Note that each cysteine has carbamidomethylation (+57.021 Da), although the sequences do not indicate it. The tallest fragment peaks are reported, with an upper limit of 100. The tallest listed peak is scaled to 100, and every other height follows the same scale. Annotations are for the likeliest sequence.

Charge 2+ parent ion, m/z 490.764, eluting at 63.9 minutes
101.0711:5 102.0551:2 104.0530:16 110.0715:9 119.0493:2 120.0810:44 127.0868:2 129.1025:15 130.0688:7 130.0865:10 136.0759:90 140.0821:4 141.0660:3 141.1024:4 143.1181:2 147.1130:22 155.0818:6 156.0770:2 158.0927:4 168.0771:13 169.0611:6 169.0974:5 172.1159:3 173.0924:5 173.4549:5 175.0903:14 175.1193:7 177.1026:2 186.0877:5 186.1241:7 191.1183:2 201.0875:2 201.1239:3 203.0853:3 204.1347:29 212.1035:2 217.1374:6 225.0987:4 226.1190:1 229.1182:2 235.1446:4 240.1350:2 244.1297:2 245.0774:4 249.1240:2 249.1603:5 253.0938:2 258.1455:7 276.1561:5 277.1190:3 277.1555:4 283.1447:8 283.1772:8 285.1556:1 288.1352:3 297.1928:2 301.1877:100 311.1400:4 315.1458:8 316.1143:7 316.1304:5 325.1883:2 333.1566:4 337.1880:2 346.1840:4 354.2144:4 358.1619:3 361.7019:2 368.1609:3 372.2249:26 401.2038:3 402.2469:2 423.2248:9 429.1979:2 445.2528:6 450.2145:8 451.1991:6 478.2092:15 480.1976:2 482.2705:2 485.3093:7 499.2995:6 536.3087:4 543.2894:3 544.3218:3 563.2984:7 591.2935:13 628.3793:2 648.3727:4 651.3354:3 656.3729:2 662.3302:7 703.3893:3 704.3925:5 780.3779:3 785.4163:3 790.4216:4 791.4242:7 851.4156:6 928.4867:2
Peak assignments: 147.1130 -> y1 +K | 204.1347 -> y2 +G | 301.1877 -> y3 +P | 372.2249 -> y4 +A | 485.3093 -> y5 +L | 648.3727 -> y6 +Y | 186.0877 -> b2 +QG | 333.1566 -> b3 +F | 129.1025 -> y1-H2O | 130.0865 -> y1-NH3 | 186.1241 -> y2-H2O | 283.1772 -> y3-H2O | 354.2144 -> y4-H2O | 168.0771 -> b2-H2O | 169.0611 -> b2-NH3 | 315.1458 -> b3-H2O | 316.1304 -> b3-NH3 | 478.2092 -> b4-H2O | 591.2935 -> b5-H2O | 662.3302 -> b6-H2O | 101.0711 -> a1 | 158.0927 -> a2 | 127.0868 -> int(PG-CO) | 141.1024 -> int(AP-CO) | 155.0818 -> int(PG) | 169.0974 -> int(AP) | 226.1190 -> int(APG) | 249.1603 -> int(YL-CO) | 277.1555 -> int(YL) | 283.1447 -> int(FY-CO) | 311.1400 -> int(FY) | 368.1609 -> int(GFY) | 120.0810 -> Imm-F | 136.0759 -> Imm-Y
Interpretation: QGFYLAPGK
Confidence: near certain, 99%
Could also be: none
Formula: C47H69N11O12
Intensity explained: 65%
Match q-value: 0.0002
Protein: DUF2846 domain-containing protein (HMPREF0397_0730, D5RBZ5)
Neutral mass: 979.513 Da
Residues the ladder does not order: Q1-G2
Likely also present: MAEDIFEK, 2+, precursor 491.73. Ions: 203.0853 -> b2 | 276.1561 -> y2 | 423.2248 -> y3 | 536.3087 -> y4 | 651.3354 -> y5 | 780.3779 -> y6 | 851.4156 -> y7

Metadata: The sample was taken from Fusobacterium nucleatum subsp. nucleatum ATCC 23726. Digestion enzyme: trypsin. Instrument used: Orbitrap Fusion. Fragmentation used: HCD.